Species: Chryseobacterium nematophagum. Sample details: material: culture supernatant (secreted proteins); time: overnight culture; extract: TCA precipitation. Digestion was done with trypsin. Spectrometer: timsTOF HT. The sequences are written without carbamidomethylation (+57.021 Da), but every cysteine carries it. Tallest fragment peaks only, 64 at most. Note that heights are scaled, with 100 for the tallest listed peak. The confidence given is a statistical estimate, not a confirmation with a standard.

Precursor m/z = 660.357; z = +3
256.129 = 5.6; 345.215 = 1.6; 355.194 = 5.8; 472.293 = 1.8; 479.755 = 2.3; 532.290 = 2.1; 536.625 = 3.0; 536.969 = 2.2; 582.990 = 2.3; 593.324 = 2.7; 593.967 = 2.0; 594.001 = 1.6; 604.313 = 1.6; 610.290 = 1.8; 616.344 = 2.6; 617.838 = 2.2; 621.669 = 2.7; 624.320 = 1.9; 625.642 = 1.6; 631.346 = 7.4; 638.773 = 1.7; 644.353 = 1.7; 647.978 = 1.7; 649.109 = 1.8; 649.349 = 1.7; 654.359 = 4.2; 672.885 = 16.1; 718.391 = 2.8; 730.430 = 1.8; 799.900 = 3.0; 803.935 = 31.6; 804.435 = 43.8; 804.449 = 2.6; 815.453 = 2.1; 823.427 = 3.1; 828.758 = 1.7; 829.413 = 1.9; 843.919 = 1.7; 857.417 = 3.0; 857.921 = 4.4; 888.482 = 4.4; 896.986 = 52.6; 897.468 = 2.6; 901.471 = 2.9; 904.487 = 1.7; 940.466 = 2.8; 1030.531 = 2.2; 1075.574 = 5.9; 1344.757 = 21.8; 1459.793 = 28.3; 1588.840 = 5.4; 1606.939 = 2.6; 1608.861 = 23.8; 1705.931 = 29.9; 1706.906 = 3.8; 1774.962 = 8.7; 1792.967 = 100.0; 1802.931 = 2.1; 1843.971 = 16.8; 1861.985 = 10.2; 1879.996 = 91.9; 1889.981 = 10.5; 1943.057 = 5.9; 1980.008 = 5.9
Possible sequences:
* VSSVFDLRPYAIEQNLK (very high)
Modifications: none | Molecular formula: C90H143N23O27 | Bond coverage: 10 of 16 | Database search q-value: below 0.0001 | Protein: S-adenosylmethionine synthase (metK, A0A3M7LEA7) | Protein's organism: Chryseobacterium nematophagum | Measured neutral mass: 1978.049 Da | Order not shown by the fragments: P9-Y10, A11-I12, E13-K17
Annotation:
ion	m/z
b3-H2O	256.129
b4-H2O	355.194
internal FDLR	532.290
y10^2	616.344
y5	631.346
precursor-H2O^3	654.359
y11^2	672.885
y13^2	803.935
y13^2 13C	804.435
y7	815.453
y15-NH3^2	888.482
y15^2	896.986
b8	904.487
y9	1075.574
y11	1344.757
y12	1459.793
y13-H2O	1588.840
y14	1705.931
y15-H2O	1774.962
y15	1792.967
y16-H2O	1861.985
y16	1879.996